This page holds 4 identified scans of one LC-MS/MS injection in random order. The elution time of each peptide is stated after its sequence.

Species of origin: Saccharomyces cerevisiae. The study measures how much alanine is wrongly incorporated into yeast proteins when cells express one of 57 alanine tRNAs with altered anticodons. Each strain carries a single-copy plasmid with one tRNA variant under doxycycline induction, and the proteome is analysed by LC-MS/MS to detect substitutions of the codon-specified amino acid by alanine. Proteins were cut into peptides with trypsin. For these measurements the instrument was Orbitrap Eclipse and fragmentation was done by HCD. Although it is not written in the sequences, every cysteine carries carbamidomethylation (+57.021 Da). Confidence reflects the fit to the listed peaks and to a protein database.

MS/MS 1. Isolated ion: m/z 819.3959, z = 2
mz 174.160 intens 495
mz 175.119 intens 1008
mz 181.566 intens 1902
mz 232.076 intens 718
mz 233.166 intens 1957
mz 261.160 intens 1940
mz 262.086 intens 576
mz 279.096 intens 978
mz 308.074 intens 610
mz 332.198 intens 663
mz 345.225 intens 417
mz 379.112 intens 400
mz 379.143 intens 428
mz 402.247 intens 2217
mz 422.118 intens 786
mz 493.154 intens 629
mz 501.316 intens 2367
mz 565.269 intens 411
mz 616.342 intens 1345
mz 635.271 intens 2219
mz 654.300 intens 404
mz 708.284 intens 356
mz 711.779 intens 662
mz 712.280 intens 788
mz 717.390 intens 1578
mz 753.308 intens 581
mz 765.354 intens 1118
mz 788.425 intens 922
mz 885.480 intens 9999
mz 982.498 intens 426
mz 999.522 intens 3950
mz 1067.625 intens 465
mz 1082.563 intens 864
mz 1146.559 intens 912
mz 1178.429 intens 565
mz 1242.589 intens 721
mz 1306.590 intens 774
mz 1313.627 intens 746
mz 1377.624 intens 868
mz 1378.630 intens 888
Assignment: IFACM[Oxidation]NPATDVGK[Acetyl]R - 0.99
Marked peaks: [(175.12, "y(1)"), (345.23, "y(2)"), (402.25, "y(3)"), (501.32, "y(4)"), (616.34, "y(5)"), (717.39, "y(6)"), (788.43, "y(7)"), (885.48, "y(8)"), (999.52, "y(9)"), (1146.56, "y(10)"), (1306.59, "y(11)"), (1377.62, "y(12)"), (261.16, "b(2)"), (332.20, "b(3)"), (753.31, "b(6)"), (982.50, "y(9)-NH3"), (1082.56, "y(10)-CH4SO"), (565.27, "y(10)-NH3++"), (1242.59, "y(11)-CH4SO"), (1313.63, "y(12)-CH4SO"), (233.17, "a(2)"), (232.08, "internal AC"), (262.09, "internal M[Oxidation]N"), (308.07, "internal CM[Oxidation]"), (379.11, "internal ACM[Oxidation]"), (379.14, "internal FAC"), (422.12, "internal CM[Oxidation]N"), (493.15, "internal ACM[Oxidation]N"), (1378.63, "y(12) isotope")]
Elution time: 40.9 minutes

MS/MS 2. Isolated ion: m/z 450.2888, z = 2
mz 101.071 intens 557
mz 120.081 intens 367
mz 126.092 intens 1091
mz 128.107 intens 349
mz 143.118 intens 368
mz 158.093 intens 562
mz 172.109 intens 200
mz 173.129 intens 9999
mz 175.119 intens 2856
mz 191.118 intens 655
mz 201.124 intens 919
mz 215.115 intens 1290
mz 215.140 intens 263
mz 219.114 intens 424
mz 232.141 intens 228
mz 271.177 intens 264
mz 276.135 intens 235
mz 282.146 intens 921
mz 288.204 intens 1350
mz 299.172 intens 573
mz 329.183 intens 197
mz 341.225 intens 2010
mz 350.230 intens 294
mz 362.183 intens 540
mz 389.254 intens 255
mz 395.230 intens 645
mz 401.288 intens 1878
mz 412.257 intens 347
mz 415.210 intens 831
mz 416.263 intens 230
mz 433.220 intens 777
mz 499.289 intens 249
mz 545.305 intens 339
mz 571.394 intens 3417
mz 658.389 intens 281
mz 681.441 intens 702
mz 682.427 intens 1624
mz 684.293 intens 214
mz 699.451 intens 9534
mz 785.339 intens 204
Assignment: SIQK[Acetyl]LIR - 0.99
Marked peaks: [(175.12, "y(1)"), (288.20, "y(2)"), (401.29, "y(3)"), (571.39, "y(4)"), (699.45, "y(5)"), (350.23, "y(5)++"), (201.12, "b(2)"), (329.18, "b(3)"), (499.29, "b(4)"), (158.09, "y(1)-NH3"), (271.18, "y(2)-NH3"), (682.43, "y(5)-NH3"), (173.13, "a(2)"), (299.17, "internal QK[Acetyl]"), (412.26, "internal IQK[Acetyl]"), (101.07, "imm. Q"), (126.09, "imm. K(ac)-NH3"), (143.12, "imm. K(ac)")]
Elution time: 39.8 minutes

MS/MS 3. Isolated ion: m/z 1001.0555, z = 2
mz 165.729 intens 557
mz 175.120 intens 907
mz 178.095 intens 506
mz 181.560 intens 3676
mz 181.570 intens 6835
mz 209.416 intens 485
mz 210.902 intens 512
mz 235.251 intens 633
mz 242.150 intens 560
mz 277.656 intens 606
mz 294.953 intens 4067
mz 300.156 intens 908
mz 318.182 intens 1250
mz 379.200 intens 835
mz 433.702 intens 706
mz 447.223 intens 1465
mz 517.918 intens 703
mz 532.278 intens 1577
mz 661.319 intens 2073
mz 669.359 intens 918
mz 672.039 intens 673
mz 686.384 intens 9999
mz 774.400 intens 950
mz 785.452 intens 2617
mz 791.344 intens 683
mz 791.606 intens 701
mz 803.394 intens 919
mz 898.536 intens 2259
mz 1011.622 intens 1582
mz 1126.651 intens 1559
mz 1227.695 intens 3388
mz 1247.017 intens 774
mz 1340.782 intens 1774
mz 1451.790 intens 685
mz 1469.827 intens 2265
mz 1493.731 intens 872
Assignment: DVFK[Acetyl]EITDLLVPAELTR - 0.98
Marked peaks: [(175.12, "y(1)"), (686.38, "y(6)"), (785.45, "y(7)"), (898.54, "y(8)"), (1011.62, "y(9)"), (1126.65, "y(10)"), (1227.70, "y(11)"), (1340.78, "y(12)"), (1469.83, "y(13)"), (532.28, "b(4)"), (661.32, "b(5)"), (774.40, "b(6)"), (669.36, "y(6)-NH3"), (300.16, "internal K[Acetyl]E"), (318.18, "internal FK[Acetyl]"), (447.22, "internal FK[Acetyl]E")]
Elution time: 106.6 minutes

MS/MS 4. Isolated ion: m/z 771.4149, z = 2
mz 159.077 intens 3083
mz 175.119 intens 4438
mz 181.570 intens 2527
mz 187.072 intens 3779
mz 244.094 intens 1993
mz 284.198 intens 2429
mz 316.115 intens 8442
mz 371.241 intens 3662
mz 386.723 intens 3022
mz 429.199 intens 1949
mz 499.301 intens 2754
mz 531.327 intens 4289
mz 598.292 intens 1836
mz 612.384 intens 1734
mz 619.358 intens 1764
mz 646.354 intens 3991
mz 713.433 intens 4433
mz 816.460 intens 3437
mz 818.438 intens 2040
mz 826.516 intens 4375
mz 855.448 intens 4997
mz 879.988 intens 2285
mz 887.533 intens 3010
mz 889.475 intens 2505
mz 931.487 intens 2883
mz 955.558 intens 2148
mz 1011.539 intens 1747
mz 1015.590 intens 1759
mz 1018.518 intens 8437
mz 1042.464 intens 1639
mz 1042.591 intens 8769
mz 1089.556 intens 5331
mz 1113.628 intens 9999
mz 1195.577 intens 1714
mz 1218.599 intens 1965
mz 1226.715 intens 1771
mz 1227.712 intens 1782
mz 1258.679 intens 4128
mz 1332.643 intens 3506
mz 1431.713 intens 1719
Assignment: DAEIASEITIQPVR - 0.99
Marked peaks: [(175.12, "y(1)"), (371.24, "y(3)"), (499.30, "y(4)"), (612.38, "y(5)"), (713.43, "y(6)"), (826.52, "y(7)"), (955.56, "y(8)"), (1042.59, "y(9)"), (1113.63, "y(10)"), (1226.72, "y(11)"), (187.07, "b(2)"), (316.12, "b(3)"), (429.20, "b(4)"), (159.08, "a(2)"), (1227.71, "y(11) isotope")]
Elution time: 58.2 minutes